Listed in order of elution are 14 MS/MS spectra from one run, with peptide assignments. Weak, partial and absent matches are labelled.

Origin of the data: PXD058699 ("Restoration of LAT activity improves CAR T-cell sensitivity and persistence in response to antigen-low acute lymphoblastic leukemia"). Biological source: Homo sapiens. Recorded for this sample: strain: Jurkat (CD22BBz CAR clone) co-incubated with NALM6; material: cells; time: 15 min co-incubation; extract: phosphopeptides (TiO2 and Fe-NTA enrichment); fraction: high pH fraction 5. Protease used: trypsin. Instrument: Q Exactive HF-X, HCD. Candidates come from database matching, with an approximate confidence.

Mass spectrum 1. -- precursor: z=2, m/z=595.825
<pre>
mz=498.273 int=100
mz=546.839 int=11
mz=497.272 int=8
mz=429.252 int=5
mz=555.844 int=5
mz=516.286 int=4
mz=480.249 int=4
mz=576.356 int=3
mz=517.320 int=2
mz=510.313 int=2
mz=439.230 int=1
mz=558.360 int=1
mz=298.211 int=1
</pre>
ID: TVAR[+6.0201]T[+79.9663]PLGQR[+6.0201] [50%] / T[+79.9663]VAR[+6.0201]TPLGQR[+6.0201] [5%]
Positional isomers that this scan does not fully resolve.
Peak assignments, taking the likeliest candidate: 576.356 y5; 517.320 b5-H3PO4; 546.839 precursor-H3PO4(2+)

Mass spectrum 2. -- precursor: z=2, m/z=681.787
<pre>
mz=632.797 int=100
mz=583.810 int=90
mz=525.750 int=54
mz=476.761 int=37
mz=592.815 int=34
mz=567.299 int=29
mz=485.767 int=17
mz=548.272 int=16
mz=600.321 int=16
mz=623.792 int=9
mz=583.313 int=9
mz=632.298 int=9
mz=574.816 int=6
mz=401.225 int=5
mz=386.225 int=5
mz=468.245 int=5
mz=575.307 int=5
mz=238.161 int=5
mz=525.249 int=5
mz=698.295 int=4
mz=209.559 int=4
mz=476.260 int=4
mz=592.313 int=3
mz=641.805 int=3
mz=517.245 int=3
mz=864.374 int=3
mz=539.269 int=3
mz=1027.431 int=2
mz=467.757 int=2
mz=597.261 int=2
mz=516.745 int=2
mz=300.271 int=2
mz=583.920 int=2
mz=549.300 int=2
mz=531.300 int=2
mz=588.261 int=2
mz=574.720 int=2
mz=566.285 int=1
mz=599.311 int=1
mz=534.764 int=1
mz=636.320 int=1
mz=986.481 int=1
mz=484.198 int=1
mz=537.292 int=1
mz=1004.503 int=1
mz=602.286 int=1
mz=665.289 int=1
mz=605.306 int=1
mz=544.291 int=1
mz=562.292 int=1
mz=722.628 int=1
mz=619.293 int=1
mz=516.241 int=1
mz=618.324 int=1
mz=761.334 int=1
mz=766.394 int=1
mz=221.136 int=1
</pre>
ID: VDGPR[+6.0201]S[+79.9663]PS[+79.9663]YGR[+6.0201] [99%]
Matched intensity: 42% | Order not shown by the fragments: V1-R5, P7-S8, G10-R11
Peak assignments: 238.161 y2; 401.225 y3; 531.300 b5; 698.295 b6; 221.136 y2-NH3; 567.299 y5-H3PO4; 525.750 y9-H3PO4(2+); 600.321 b6-H3PO4; 864.374 b8-H3PO4; 1027.431 b9-H3PO4; 632.797 precursor-H3PO4(2+); 484.198 GPR[+6.0201]S[+79.9663] internal

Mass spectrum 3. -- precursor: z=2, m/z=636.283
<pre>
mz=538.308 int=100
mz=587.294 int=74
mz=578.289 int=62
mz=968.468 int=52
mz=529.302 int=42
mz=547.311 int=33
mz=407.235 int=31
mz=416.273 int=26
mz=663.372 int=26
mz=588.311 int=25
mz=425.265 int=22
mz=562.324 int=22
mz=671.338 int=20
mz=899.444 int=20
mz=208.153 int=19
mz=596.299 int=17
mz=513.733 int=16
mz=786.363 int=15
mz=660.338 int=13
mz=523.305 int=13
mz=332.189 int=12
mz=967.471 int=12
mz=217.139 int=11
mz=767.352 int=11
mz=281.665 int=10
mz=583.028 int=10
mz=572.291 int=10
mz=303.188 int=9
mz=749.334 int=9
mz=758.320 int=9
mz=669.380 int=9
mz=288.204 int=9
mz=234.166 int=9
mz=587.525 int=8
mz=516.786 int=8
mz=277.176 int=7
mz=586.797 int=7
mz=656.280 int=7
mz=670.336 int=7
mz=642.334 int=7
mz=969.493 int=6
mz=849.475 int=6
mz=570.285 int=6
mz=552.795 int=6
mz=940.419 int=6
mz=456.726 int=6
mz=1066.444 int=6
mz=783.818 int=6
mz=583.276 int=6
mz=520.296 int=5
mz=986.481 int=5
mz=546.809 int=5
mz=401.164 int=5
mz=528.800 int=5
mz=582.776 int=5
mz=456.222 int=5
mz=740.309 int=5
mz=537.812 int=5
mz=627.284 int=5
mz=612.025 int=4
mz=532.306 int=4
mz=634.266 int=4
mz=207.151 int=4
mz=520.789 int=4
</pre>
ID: AR[+6.0201]S[+79.9663]LPSS[+79.9663]PER[+6.0201] [65%]
Peak assignments: 407.235 y3; 758.320 y6; 234.166 b2; 401.164 b3; 660.338 y6-H3PO4; 740.309 y6-H2O; 940.419 y8-H3PO4; 217.139 b2-NH3; 303.188 b3-H3PO4; 416.273 b4-H3PO4; 767.352 b7-H3PO4; 587.294 precursor-H3PO4(2+); 627.284 precursor-H2O(2+)

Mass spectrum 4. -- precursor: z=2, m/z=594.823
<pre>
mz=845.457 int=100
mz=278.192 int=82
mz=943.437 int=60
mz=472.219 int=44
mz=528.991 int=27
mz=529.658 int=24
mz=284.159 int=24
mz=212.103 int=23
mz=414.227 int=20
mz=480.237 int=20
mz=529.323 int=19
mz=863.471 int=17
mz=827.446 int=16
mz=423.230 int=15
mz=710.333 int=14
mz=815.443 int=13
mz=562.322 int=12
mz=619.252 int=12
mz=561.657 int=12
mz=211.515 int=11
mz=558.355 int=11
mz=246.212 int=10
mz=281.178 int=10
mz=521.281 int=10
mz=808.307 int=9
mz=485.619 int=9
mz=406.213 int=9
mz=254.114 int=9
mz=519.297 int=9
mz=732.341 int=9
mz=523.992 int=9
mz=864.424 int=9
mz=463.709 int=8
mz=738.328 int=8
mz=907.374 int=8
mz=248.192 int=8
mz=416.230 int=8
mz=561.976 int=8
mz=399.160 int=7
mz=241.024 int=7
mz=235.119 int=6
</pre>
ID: IK[+4.0251]PNLSSS[+79.9663]PR[+6.0201] [60%]
Peak assignments: 278.192 y2; 619.252 y5; 732.341 y6; 943.437 y8; 472.219 y8(2+); 246.212 b2; 521.281 y5-H3PO4; 845.457 y8-H3PO4; 423.230 y8-H3PO4(2+); 463.709 y8-NH3(2+); 212.103 PN internal

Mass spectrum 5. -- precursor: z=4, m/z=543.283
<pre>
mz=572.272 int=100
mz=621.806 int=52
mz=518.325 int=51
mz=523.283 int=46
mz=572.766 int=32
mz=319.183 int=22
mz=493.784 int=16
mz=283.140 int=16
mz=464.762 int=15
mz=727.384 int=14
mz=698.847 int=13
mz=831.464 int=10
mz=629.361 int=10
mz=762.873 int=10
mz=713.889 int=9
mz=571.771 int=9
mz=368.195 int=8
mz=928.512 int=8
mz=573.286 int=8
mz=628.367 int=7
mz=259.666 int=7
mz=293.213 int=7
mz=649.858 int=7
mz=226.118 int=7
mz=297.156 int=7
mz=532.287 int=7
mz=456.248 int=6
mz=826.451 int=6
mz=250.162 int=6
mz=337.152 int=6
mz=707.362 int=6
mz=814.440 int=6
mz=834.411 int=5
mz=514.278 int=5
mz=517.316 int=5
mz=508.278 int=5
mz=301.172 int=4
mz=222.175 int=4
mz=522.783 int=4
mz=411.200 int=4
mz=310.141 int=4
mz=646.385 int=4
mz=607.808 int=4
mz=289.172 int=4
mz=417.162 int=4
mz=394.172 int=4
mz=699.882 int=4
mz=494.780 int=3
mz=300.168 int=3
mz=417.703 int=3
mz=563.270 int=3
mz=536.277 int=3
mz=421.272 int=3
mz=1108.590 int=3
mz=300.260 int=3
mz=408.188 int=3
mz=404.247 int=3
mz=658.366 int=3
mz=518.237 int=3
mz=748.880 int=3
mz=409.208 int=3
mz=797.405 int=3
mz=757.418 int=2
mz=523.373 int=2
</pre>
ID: R[+6.0201]SS[+79.9663]PSAR[+6.0201]PPDVPGQQPQAAK[+4.0251] [90%]
Matched intensity: 72% | Order not shown by the fragments: R1-S2, P4-R7, P8-D10, A19-K20
Peak assignments: 222.175 y2; 293.213 y3; 421.272 y4; 518.325 y5; 259.666 y5(2+); 646.385 y6; 831.464 y8; 928.512 y9; 464.762 y9(2+); 250.162 b2; 417.162 b3; 834.411 b7; 417.703 b7(2+); 572.272 b10(2+); 621.806 b11(2+); 698.847 b13(2+); 762.873 b14(2+); 404.247 y4-NH3; 629.361 y6-NH3; 757.418 y7-NH3; 814.440 y8-NH3; 456.248 y9-NH3(2+); 319.183 b3-H3PO4; 523.283 b10-H3PO4(2+); 563.270 b10-H2O(2+); 649.858 b13-H3PO4(2+); 713.889 b14-H3PO4(2+); 226.118 QP internal; 283.140 PGQ internal; 297.156 PQA internal; 310.141 PPD internal; 368.195 PQAA internal; 409.208 PPDV internal; 411.200 PGQQ internal

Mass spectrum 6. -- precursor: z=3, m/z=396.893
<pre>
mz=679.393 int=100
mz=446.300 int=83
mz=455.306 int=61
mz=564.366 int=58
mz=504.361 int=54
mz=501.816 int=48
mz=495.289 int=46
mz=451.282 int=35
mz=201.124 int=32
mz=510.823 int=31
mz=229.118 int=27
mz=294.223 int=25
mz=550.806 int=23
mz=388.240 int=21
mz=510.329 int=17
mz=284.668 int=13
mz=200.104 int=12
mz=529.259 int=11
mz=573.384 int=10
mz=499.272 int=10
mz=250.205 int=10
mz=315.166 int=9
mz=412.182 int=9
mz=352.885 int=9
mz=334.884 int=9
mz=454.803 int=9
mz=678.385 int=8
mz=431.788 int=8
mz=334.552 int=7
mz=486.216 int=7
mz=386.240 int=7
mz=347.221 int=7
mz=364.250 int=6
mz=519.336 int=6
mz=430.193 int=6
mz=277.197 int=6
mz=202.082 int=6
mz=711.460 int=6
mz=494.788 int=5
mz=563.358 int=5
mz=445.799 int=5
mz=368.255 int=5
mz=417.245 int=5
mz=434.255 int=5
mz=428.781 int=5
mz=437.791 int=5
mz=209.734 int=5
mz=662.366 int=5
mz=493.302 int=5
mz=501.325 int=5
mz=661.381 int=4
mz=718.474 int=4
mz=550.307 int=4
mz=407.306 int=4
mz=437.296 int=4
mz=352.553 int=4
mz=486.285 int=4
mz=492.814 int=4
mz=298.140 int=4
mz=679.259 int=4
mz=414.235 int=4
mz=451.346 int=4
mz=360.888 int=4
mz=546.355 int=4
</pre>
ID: AQGVR[+6.0201]S[+79.9663]PLLR[+6.0201] [99%]
Matched intensity: 31% | Order not shown by the fragments: A1-Q2, G3-V4, R5-S6, L9-R10
Peak assignments: 294.223 y2; 407.306 y3; 504.361 y4; 417.245 y6(2+); 495.289 y8(2+); 200.104 b2; 277.197 y2-NH3; 573.384 y5-H3PO4; 368.255 y6-H3PO4(2+); 446.300 y8-H3PO4(2+); 486.285 y8-H2O(2+); 510.329 y9-H3PO4(2+); 550.806 y9-NH3(2+); 486.216 GVR[+6.0201]S[+79.9663] internal

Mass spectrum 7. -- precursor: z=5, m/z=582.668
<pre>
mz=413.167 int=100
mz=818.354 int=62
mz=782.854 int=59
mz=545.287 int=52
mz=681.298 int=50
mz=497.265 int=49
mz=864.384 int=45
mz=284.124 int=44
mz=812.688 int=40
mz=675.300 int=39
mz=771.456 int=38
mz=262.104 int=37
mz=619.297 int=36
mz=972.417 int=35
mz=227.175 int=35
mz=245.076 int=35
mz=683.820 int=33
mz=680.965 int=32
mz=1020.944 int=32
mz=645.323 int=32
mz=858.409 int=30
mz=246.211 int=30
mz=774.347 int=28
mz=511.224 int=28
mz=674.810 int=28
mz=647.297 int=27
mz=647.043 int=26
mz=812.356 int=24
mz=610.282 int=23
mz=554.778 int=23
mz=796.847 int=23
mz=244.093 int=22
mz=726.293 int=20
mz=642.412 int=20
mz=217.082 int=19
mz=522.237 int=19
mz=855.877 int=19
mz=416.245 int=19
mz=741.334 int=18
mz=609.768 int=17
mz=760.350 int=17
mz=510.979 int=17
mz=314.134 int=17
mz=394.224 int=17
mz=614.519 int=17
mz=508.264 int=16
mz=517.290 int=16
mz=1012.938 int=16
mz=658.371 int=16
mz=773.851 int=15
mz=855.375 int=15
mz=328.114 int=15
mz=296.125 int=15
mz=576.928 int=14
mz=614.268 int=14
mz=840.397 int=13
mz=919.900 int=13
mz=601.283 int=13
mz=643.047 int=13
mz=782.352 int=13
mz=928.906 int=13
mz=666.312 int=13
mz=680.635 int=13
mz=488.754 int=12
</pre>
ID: LLK[+4.0251]PGEEPSEYT[+79.9663]DEEDTK[+4.0251]DHNK[+4.0251]QD [98%]
Matched intensity: 55% | Order not shown by the fragments: K3-E6, P8-T12, T17-K18, Q23-D24
Peak assignments: 262.104 y2; 394.224 y3; 508.264 y4; 645.323 y5; 760.350 y6; 497.265 y8(2+); 554.778 y9(2+); 619.297 y10(2+); 683.820 y11(2+); 741.334 y12(2+); 227.175 b2; 642.412 b6; 771.456 b7; 244.093 y2-H2O; 245.076 y2-NH3; 488.754 y8-NH3(2+); 674.810 y11-H2O(2+); 675.300 y11-NH3(2+); 782.854 y13-H3PO4(2+); 864.384 y14-H3PO4(2+); 928.906 y15-H3PO4(2+); 972.417 y16-H3PO4(2+); 1020.944 y17-H3PO4(2+); 217.082 SE internal; 246.211 LK[+4.0251] internal; 284.124 PGE internal; 296.125 EPS-H2O internal; 314.134 EPS internal; 413.167 PGEE internal; 416.245 K[+4.0251]PGE internal

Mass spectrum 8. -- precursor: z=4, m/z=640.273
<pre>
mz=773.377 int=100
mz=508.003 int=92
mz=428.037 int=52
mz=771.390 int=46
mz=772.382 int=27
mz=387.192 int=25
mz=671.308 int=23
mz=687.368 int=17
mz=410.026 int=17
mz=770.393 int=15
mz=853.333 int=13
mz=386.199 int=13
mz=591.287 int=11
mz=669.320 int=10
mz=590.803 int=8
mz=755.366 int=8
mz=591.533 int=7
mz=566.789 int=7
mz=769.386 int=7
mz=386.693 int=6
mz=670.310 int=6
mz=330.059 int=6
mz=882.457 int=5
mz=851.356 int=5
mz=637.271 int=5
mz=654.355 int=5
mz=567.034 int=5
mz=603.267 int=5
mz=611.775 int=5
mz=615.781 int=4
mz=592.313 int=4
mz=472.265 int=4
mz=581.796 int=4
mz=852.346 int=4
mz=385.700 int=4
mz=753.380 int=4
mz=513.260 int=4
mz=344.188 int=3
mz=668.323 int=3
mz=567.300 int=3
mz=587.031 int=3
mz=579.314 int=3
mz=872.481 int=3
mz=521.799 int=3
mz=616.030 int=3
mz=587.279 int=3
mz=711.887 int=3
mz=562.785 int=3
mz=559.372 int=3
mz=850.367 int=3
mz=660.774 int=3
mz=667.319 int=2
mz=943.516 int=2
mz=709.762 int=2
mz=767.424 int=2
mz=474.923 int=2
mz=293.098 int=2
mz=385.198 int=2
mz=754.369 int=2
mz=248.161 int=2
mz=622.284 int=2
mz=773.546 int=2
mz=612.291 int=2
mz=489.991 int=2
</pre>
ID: KES[+79.9663]KEEET[+79.9663]S[+79.9663]IDVAGKPNEVTK [60%]
Peak assignments: 248.161 y2; 687.368 y6; 344.188 y6(2+); 872.481 y8; 943.516 y9; 472.265 y9(2+); 521.799 y10(2+); 579.314 y11(2+); 709.762 b11-H3PO4(2+); 615.781 precursor-H3PO4(4+); 616.030 precursor-H3PO4(4+) 13C

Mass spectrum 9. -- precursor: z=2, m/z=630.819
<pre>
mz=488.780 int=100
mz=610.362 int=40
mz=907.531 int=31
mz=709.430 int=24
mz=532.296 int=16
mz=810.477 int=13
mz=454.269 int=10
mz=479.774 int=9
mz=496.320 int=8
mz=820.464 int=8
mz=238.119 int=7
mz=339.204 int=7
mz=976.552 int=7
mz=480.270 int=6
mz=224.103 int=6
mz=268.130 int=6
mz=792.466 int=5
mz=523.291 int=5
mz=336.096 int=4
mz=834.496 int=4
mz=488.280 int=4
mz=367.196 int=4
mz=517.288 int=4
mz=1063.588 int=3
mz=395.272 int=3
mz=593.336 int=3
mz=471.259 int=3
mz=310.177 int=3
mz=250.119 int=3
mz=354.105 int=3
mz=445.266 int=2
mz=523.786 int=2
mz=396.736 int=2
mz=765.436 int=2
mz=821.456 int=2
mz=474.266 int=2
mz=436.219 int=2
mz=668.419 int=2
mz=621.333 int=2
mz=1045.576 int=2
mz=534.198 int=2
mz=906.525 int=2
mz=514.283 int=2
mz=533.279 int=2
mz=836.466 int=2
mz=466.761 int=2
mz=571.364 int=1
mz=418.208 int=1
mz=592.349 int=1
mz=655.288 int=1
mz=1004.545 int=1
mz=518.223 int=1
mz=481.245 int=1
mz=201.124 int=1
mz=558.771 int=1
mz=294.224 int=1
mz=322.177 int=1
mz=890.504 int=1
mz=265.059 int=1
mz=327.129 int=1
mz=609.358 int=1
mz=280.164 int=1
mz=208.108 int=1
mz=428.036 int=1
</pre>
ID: VSS[+79.9663]PTVNTTLR[+6.0201] [98%]
Matched intensity: 71% | Order not shown by the fragments: V1-S3, L10-R11
Peak assignments: 294.224 y2; 395.272 y3; 496.320 y4; 610.362 y5; 709.430 y6; 810.477 y7; 907.531 y8; 454.269 y8(2+); 354.105 b3; 592.349 y5-H2O; 593.336 y5-NH3; 792.466 y7-H2O; 396.736 y7-H2O(2+); 890.504 y8-NH3; 445.266 y8-H2O(2+); 976.552 y9-H3PO4; 488.780 y9-H3PO4(2+); 1063.588 y10-H3PO4; 532.296 y10-H3PO4(2+); 336.096 b3-H2O; 534.198 b5-H2O; 201.124 TV internal; 265.059 S[+79.9663]P internal

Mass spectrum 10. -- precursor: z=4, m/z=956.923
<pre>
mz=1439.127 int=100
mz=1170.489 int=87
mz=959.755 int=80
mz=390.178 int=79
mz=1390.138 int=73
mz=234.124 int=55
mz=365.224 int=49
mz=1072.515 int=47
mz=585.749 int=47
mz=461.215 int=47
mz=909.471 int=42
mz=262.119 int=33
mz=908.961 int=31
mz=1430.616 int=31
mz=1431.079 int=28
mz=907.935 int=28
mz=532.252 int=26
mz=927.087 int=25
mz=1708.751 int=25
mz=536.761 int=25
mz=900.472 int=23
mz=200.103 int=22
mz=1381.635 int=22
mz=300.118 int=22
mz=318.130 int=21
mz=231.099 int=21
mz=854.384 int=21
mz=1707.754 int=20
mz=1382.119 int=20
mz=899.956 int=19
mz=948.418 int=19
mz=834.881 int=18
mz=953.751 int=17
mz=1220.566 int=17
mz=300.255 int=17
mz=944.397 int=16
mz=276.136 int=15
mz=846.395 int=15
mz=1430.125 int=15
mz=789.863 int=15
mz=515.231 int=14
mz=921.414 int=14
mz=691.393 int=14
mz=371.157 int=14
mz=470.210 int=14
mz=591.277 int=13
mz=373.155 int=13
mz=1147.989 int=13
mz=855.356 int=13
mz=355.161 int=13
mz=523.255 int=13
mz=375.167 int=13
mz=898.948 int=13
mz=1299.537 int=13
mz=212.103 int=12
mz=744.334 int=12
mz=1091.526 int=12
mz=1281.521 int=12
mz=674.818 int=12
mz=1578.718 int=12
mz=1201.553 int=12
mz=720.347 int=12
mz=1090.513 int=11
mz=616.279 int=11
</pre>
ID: NFQAATESVPNSGNIHNGSLEQTEEPETSSHS[+79.9663]PSR[+6.0201] [55%] / NFQAATESVPNSGNIHNGSLEQTEEPETSS[+79.9663]HSPSR[+6.0201] [15%] / NFQAATESVPNSGNIHNGSLEQTEEPETS[+79.9663]SHSPSR[+6.0201] [10%] / NFQAATESVPNSGNIHNGSLEQTEEPET[+79.9663]SSHSPSR[+6.0201] [5%]
Positional isomers that this scan does not fully resolve.
Peak assignments, taking the likeliest candidate: 365.224 y3; 944.397 y8; 1170.489 y10; 585.749 y10(2+); 1299.537 y11; 1147.989 y20(2+); 1439.127 y26(2+); 959.755 y26(3+); 262.119 b2; 390.178 b3; 461.215 b4; 532.252 b5; 1578.718 b30(2+); 1072.515 y10-H3PO4; 536.761 y10-H3PO4(2+); 1201.553 y11-H3PO4; 1281.521 y11-H2O; 1390.138 y26-H3PO4(2+); 1430.125 y26-H2O(2+); 1430.616 y26-NH3(2+); 373.155 b3-NH3; 515.231 b5-NH3; 616.279 b6-NH3; 744.334 b7-H2O; 234.124 a2; 200.103 QA internal; 212.103 PN internal; 231.099 TE internal; 276.136 FQ internal; 300.118 TES-H2O internal; 318.130 TES internal

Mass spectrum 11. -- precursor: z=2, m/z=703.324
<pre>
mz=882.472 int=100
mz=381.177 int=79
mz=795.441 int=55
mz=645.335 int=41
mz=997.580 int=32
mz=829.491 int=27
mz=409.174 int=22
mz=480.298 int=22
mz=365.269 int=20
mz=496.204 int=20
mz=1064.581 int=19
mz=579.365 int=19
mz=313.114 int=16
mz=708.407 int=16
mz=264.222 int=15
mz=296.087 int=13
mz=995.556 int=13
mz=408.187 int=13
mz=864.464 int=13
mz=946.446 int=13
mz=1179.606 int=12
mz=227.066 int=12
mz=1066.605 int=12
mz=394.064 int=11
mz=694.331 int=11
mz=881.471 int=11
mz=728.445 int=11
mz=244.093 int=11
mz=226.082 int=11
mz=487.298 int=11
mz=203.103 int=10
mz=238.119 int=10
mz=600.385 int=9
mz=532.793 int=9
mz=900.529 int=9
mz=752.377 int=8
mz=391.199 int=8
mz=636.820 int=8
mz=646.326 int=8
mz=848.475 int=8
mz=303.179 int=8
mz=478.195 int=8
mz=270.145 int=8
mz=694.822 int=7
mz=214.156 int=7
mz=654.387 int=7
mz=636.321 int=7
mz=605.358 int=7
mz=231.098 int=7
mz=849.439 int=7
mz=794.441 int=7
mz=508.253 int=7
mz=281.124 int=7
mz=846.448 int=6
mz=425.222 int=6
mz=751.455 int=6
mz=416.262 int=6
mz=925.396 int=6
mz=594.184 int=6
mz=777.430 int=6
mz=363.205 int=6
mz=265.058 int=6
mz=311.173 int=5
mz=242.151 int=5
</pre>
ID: QDS[+79.9663]LSSEVDTLK[+4.0251] [99%]
Matched intensity: 42% | Order not shown by the fragments: Q1-D2, L11-K12
Peak assignments: 264.222 y2; 365.269 y3; 480.298 y4; 579.365 y5; 708.407 y6; 795.441 y7; 882.472 y8; 995.556 y9; 244.093 b2; 777.430 y7-H2O; 864.464 y8-H2O; 1064.581 y10-H3PO4; 532.793 y10-H3PO4(2+); 1179.606 y11-H3PO4; 226.082 b2-H2O; 227.066 b2-NH3; 313.114 b3-H3PO4; 394.064 b3-NH3; 594.184 b5-NH3

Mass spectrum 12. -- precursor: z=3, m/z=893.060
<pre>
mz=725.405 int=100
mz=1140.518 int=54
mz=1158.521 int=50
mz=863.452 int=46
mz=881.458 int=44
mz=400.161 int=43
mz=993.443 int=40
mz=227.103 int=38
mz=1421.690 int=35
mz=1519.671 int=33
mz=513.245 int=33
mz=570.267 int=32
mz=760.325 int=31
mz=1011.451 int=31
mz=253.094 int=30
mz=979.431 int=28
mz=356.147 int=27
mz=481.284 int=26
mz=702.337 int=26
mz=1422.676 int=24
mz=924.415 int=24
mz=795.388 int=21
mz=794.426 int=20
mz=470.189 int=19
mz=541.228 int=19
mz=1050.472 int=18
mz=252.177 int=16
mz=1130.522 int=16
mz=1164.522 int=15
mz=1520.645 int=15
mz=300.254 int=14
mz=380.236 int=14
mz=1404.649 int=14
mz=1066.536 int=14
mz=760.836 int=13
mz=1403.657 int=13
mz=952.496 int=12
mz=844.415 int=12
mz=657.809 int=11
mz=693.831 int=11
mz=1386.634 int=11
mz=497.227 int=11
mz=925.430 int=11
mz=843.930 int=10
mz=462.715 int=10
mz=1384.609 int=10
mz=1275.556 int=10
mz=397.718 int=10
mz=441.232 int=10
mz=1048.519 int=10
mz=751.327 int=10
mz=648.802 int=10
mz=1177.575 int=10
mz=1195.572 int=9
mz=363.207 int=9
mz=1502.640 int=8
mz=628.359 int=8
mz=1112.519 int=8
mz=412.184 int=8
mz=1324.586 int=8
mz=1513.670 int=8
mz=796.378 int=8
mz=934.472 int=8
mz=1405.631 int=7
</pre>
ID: DHFLGPQESFPEENASS[+79.9663]PFTQAR[+6.0201] [99%]
Matched intensity: 77% | Order not shown by the fragments: D1-H2, P6-Q7, P11-E12, S16-S17, A22-R23
Peak assignments: 252.177 y2; 380.236 y3; 481.284 y4; 628.359 y5; 725.405 y6; 363.207 y6(2+); 979.431 y8; 1050.472 y9; 1164.522 y10; 1519.671 y13; 760.325 y13(2+); 253.094 b2; 400.161 b3; 513.245 b4; 570.267 b5; 795.388 b7; 924.415 b8; 462.715 b8(2+); 1011.451 b9; 1158.521 b10; 1384.609 b12; 1513.670 b13; 794.426 y7-H3PO4; 397.718 y7-H3PO4(2+); 881.458 y8-H3PO4; 441.232 y8-H3PO4(2+); 952.496 y9-H3PO4; 1066.536 y10-H3PO4; 1195.572 y11-H3PO4; 1275.556 y11-H2O; 1421.690 y13-H3PO4; 1502.640 y13-NH3; 751.327 y13-H2O(2+); 1130.522 y20-H2O(2+); 993.443 b9-H2O; 497.227 b9-H2O(2+); 1140.518 b10-H2O; 227.103 PE internal; 356.147 PEE internal; 412.184 GPQE internal; 470.189 PEEN internal; 541.228 PEENA internal

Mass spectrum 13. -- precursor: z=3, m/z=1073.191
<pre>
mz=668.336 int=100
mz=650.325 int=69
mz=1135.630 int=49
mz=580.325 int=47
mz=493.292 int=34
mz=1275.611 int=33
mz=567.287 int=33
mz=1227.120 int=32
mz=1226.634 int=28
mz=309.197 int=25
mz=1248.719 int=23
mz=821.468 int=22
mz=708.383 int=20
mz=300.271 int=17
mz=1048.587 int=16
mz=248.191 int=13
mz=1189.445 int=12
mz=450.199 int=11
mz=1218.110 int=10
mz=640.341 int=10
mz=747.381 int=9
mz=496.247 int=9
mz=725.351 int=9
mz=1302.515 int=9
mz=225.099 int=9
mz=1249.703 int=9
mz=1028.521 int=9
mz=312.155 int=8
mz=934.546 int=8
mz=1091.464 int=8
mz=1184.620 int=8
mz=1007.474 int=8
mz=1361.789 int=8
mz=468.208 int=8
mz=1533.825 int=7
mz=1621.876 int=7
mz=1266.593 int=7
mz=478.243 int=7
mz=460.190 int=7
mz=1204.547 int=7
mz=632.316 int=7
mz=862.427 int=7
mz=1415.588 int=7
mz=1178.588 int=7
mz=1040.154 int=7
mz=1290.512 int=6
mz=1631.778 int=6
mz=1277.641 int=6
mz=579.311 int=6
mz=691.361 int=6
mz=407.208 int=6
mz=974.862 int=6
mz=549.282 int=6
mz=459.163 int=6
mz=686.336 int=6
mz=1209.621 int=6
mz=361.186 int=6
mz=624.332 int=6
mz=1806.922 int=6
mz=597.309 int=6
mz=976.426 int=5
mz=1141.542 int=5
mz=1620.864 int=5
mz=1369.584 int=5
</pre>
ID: HSVTAATPPPS[+79.9663]PTSGESGDLLSNLLQSPSSAK[+4.0251] [90%] / HSVTAATPPPSPTS[+79.9663]GESGDLLSNLLQSPSSAK[+4.0251] [5%]
Positional isomers that this scan does not fully resolve.
Matched intensity: 68% | Order not shown by the fragments: H1-S2, V3-A5, P10-S14, G15-E16, G18-D19, P28-K32
Peak assignments, taking the likeliest candidate: 493.292 y5; 580.325 y6; 708.383 y7; 821.468 y8; 934.546 y9; 1048.587 y10; 1135.630 y11; 1248.719 y12; 1361.789 y13; 1533.825 y15; 1620.864 y16; 1806.922 y18; 1178.588 y23(2+); 1275.611 y25(2+); 225.099 b2; 496.247 b5; 567.287 b6; 668.336 b7; 862.427 b9; 691.361 y7-NH3; 1266.593 y25-H2O(2+); 407.208 b4-H2O; 478.243 b5-H2O; 549.282 b6-H2O; 650.325 b7-H2O; 747.381 b8-H2O; 1028.521 b11-H3PO4; 1226.634 b13-H3PO4; 976.426 b20-H2O(2+); 640.341 a7; 459.163 PPPS[+79.9663] internal; 1621.876 y16 13C

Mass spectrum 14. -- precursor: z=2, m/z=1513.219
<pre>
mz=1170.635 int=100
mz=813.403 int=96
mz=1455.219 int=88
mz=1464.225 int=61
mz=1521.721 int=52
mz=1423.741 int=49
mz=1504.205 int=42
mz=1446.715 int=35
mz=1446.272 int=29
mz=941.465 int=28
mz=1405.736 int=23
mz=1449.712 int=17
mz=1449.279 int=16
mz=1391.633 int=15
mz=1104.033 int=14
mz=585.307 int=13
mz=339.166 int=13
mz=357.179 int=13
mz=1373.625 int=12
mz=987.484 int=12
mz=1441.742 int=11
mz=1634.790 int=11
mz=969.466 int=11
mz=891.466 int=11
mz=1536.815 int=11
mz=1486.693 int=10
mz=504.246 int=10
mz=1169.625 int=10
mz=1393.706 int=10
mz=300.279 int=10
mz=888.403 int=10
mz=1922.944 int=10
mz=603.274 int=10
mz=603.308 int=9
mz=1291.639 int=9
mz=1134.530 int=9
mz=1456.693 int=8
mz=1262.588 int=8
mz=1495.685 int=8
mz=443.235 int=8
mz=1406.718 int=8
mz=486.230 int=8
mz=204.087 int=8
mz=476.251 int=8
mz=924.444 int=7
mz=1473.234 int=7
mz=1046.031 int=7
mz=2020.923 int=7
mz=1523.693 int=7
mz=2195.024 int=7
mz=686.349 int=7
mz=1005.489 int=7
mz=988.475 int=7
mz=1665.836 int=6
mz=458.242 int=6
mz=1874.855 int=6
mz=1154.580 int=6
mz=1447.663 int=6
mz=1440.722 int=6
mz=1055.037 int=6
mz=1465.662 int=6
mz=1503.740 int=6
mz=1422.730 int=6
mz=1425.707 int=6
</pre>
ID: ELNFVTDSVEQELPSS[+79.9663]PK[+4.0251]QPIC[+57.0215]FDR[+6.0201] [95%]
Matched intensity: 64% | Order not shown by the fragments: E1-N3, T6-D7, S8-V9, P14-S16, P17-K18, P20-I21, F23-R25
Peak assignments: 443.235 y3; 603.274 y4; 813.403 y6; 941.465 y7; 1170.635 y9; 1521.721 y12; 1634.790 y13; 2020.923 y16; 1104.033 y18(2+); 357.179 b3; 504.246 b4; 603.308 b5; 1005.489 b9; 1134.530 b10; 1262.588 b11; 1391.633 b12; 924.444 y7-NH3; 1423.741 y12-H3PO4; 1536.815 y13-H3PO4; 1874.855 y15-NH3; 1922.944 y16-H3PO4; 1055.037 y18-H3PO4(2+); 339.166 b3-H2O; 486.230 b4-H2O; 585.307 b5-H2O; 686.349 b6-H2O; 888.403 b8-H2O; 987.484 b9-H2O; 988.475 b9-NH3; 1373.625 b12-H2O; 1486.693 b13-H2O; 2195.024 b19-H2O; 476.251 a4; 1464.225 precursor-H3PO4(2+); 1504.205 precursor-H2O(2+)